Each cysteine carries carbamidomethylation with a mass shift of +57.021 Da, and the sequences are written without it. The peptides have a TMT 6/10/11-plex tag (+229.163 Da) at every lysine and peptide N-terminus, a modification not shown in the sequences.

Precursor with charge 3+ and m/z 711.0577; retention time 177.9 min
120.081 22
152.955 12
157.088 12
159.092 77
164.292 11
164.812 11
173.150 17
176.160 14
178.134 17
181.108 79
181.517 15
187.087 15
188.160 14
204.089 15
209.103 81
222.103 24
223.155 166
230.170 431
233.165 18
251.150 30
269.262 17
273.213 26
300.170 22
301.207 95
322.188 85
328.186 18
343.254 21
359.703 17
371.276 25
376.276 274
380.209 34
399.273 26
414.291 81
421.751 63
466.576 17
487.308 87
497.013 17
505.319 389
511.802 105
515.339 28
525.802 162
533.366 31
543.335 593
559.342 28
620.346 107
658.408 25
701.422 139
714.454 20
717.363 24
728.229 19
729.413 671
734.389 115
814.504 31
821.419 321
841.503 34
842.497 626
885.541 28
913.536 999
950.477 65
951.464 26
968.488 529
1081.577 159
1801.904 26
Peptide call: ALEWLAHIFSNDEK
P(correct): 0.99
Lower-ranked matches: nothing close
Chemical formula: C93[13C]8H153N21[15N]2O27
Calculated mass: 2130.1515 Da
Bonds covered: 13 of 13
From protein: Immunoglobulin heavy variable 2-26 (IGHV2-26, A0A0B4J1V2)
Taxon: Homo sapiens
Precursor neutral mass: 2130.151 Da
Order not shown by the fragments: none
Fragment annotation: 913.536 = b6+, 729.413 = b4+, 842.497 = b5+, 543.335 = b3+, 968.488 = y6+, 230.170 = intact tag, 505.319 = y2+, 821.419 = y5+, 376.276 = y1+, 223.155 = int(HI-CO), 525.802 = b7++, 1081.577 = y7+, 701.422 = a4+, 734.389 = y4+, 620.346 = y3+, 301.207 = b1+, 487.308 = y2-H2O+, 322.188 = int(LAH), 414.291 = b2+, 209.103 = int(AH), 181.108 = int(AH-CO), 159.092 = immonium W, 950.477 = y6-H2O+, 814.504 = a5+, 251.150 = int(HI), 515.339 = a3+, 885.541 = a6+, 273.213 = a1+, 951.464 = y6-NH3+, 717.363 = y4-NH3+, 120.081 = immonium F, 300.170 = int(WL)

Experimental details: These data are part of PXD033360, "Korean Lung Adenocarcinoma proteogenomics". Origin (species): Homo sapiens. Experimental condition: material: lung tissue; clinical group: never-smoker lung adenocarcinoma without EGFR or ALK alteration; extract: tryptic peptides, high-pH reversed-phase fraction, global proteome; fraction: 24. Protease: trypsin. Precursors were fragmented using HCD; instrument: Q Exactive.